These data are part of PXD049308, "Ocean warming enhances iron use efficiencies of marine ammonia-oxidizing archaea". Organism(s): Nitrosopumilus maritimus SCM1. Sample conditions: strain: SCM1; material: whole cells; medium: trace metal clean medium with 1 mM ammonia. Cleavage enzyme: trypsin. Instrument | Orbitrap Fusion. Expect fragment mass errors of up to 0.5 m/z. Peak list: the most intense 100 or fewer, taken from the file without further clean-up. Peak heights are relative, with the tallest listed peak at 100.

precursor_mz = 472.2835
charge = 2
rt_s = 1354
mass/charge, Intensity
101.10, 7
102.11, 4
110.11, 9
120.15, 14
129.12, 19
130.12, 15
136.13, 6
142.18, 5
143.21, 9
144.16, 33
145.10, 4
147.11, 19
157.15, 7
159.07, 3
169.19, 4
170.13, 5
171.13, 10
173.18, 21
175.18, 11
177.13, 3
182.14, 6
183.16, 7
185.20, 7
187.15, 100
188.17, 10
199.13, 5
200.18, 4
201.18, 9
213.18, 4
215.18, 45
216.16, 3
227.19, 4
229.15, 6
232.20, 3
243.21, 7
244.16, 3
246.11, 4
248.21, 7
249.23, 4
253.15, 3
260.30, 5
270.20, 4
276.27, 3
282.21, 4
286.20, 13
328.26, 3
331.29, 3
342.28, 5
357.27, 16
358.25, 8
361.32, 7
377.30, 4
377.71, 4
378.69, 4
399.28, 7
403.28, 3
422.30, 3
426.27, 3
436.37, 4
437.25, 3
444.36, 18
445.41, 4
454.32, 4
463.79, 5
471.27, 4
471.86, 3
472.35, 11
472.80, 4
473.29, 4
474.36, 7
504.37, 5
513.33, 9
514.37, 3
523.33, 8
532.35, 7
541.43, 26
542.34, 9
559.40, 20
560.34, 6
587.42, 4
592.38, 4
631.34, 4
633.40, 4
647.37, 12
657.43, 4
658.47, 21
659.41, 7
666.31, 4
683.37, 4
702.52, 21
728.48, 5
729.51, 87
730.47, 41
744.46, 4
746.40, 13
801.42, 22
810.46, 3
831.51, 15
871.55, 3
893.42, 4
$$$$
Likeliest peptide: TIAVDLVGR (0.99)
Elemental formula: C41H74N12O13
Precursor mass error: +2.8 ppm
Matched intensity: 43%
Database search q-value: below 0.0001
Organism: Nitrosopumilus maritimus
Neutral mass: 942.552 Da
Explained peaks: 175.18 y1, 232.20 y2, 331.29 y3, 444.36 y4, 559.40 y5, 658.47 y6, 729.51 y7, 215.18 b2, 286.20 b3, 157.15 y1-H2O, 541.43 y5-H2O, 187.15 a2, 357.27 a4, 445.41 y4 iso1, 560.34 y5 iso1, 659.41 y6 iso1, 730.47 y7 iso1